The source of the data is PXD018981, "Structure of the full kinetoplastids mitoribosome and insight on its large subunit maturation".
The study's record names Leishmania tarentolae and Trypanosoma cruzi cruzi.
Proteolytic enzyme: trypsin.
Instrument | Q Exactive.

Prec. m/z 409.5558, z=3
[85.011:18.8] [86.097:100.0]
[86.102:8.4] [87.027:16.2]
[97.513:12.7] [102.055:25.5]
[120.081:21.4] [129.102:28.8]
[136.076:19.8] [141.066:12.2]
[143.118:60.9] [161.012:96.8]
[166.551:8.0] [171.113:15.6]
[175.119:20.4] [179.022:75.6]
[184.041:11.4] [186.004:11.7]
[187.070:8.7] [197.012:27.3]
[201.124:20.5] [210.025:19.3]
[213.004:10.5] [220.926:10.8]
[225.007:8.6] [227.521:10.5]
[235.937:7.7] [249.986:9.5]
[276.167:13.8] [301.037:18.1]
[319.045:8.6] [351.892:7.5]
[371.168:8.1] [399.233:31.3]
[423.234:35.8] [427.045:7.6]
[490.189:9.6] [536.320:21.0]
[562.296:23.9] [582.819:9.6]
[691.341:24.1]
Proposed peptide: RIEYELFTR 99%
Calculated mass: 1225.6455 Da
Precursor error: +0.0 ppm
Matched intensity: 37%
Backbone bonds with an ion: 6 of 8
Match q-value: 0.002
Observed mass: 1225.646 Da
Residues the ladder does not order: R1-E3
Assignments: 175.119 -> y1, 276.167 -> y2, 423.234 -> y3, 536.320 -> y4, 399.233 -> b3, 562.296 -> b4, 691.341 -> b5, 86.097 -> imm. L/I, 102.055 -> imm. E, 120.081 -> imm. F, 136.076 -> imm. Y